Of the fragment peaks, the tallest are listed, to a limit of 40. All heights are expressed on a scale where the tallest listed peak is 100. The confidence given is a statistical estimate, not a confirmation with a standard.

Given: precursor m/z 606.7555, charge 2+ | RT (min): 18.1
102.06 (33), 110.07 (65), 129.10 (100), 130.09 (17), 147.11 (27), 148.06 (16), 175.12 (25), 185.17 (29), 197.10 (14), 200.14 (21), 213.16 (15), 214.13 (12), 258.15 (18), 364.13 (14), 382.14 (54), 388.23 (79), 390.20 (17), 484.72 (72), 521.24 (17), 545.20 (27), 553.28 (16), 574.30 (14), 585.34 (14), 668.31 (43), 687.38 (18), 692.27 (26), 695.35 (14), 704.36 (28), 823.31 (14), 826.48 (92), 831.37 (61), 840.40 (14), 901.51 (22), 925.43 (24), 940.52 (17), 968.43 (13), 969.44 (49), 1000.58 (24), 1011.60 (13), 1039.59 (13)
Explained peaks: 147.11: y1, 390.20: y3, 521.24: y4, 668.31: y5, 831.37: y6, 968.43: y7, 484.72: y7^2, 382.14: b3, 545.20: b4, 692.27: b5, 823.31: b6, 129.10: y1-H2O, 130.09: y1-NH3, 258.15: y2-H2O, 364.13: b3-H2O, 102.06: immonium E, 110.07: immonium H
Rank 1: DEHYFMNEK [very strong]
Precursor mass error: +3.9 ppm; Backbone bonds with an ion: 6 of 8; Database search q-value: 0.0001; Neutral mass: 1211.496 Da
Probable second peptide in the scan: GRVTILADGGVR [z=2] - 175.12: y1, 214.13: b2, 388.23: y4, 687.38: y7, 826.48: b8, 901.51: y9, 1000.58: y10, 1039.59: b11

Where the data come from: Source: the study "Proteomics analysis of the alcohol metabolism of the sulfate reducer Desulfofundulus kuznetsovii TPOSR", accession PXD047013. Source organism: Desulfofundulus sp. TPOSR. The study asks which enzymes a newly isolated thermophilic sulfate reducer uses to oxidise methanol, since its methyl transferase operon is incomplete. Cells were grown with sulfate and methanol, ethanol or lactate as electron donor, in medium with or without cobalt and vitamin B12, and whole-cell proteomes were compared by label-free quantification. Sample conditions: strain: TPOSR (DSM 110707); genome: GCF_011393055.1; material: cells; treatment: lactate (20 mM) as electron donor; time: mid-exponential phase. enzyme=trypsin. Spectra were recorded on Orbitrap Exploris 480 using HCD fragmentation.